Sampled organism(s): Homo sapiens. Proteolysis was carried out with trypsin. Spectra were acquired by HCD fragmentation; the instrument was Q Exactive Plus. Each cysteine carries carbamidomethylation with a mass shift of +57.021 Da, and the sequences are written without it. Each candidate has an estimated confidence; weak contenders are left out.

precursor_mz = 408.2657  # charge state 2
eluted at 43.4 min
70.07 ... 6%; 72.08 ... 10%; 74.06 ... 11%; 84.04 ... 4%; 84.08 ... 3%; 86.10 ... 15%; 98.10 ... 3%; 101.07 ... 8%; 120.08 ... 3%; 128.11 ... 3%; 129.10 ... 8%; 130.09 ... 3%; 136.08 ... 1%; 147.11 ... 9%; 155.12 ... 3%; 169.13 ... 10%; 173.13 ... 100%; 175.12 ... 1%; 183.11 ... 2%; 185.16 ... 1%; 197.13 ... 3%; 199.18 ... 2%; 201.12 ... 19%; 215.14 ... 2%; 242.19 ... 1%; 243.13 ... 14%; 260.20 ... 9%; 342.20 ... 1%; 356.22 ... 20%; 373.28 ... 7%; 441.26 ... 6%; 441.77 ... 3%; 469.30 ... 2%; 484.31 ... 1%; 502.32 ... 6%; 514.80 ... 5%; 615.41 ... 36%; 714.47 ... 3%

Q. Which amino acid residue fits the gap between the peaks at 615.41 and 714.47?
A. It works out to 99.06, which fits valine (V) (residue mass 99.07).

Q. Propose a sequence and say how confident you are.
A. TVLELIK
Conf.: 98%
Close rivals: none

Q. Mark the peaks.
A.
| m/z | ion |
|---|---|
| 173.13 | a2 |
| 615.41 | y5 |
| 356.22 | int(LEL) |
| 201.12 | b2 |
| 86.10 | L/I immonium |
| 243.13 | int(LE) |
| 74.06 | a1 |
| 72.08 | V immonium |
| 147.11 | y1 |
| 260.20 | y2 |
| 129.10 | y1-H2O |
| 373.28 | y3 |
| 502.32 | y4 |
| 84.04 | E-H2O immonium |
| 130.09 | y1-NH3 |
| 84.08 | K-NH3 immonium |
| 714.47 | y6 |
| 215.14 | int(LE-CO) |
| 183.11 | b2-H2O |
| 469.30 | int(LELI) |
| 342.20 | int(VLE) |
| 484.31 | y4-H2O |
| 242.19 | y2-H2O |

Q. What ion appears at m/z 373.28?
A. The ion y3 accounts for m/z 373.28: the last 3 residues (LIK), charge 1+.

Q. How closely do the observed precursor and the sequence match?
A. A theoretical m/z of 408.2655 puts the error at +0.5 ppm.

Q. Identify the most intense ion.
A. For m/z 173.13, the assignment is a2: the first 2 residues (TV), charge 1+, minus CO.

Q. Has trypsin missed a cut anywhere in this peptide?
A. None.